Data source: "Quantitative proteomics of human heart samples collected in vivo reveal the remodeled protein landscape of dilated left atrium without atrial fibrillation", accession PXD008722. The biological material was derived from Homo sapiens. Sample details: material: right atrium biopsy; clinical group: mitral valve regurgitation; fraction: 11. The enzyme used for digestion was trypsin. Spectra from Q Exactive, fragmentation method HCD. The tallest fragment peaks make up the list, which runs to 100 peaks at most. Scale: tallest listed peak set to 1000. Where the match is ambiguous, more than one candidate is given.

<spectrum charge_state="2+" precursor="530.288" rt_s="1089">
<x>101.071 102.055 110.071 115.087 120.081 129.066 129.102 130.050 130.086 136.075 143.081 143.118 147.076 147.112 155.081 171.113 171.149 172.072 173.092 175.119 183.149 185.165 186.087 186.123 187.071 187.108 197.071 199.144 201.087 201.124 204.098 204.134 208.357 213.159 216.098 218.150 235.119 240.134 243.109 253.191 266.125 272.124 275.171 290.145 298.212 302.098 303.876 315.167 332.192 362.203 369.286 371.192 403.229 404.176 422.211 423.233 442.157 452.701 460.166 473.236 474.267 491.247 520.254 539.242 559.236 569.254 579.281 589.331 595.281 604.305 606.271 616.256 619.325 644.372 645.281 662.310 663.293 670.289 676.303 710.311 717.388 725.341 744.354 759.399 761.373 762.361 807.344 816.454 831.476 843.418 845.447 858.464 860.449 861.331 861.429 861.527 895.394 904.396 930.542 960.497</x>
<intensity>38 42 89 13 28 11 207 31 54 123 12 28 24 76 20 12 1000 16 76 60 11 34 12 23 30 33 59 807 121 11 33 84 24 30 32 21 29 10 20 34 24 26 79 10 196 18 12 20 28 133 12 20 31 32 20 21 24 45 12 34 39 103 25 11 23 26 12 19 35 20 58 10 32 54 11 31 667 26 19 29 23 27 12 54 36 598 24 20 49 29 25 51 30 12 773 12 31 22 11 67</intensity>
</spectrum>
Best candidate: VVVVGDQ[Deamidated]SAGK (99%)
Mods: deamidation on Q7; Share of listed intensity explained: 71%; Organism: Homo sapiens
Ions assigned:
171.149,a2
199.144,b2
861.429,y9
663.293,y7
762.361,y8
129.102,y1-H2O
298.212,b3
362.203,y4
491.247,y5
204.134,y2
275.171,y3
147.112,y1
960.497,y10
606.271,y6
130.086,y1-NH3
101.071,int. AG-CO
473.236,y5-H2O
187.108,y2-NH3
216.098,int. SAG
843.418,y9-H2O
272.124,int. VGD
186.123,y2-H2O
422.211,y9-H2O++
371.192,int. VVGD
302.098,int. GDQ[Deamidated]
744.354,y8-H2O
129.066,int. AG
645.281,y7-H2O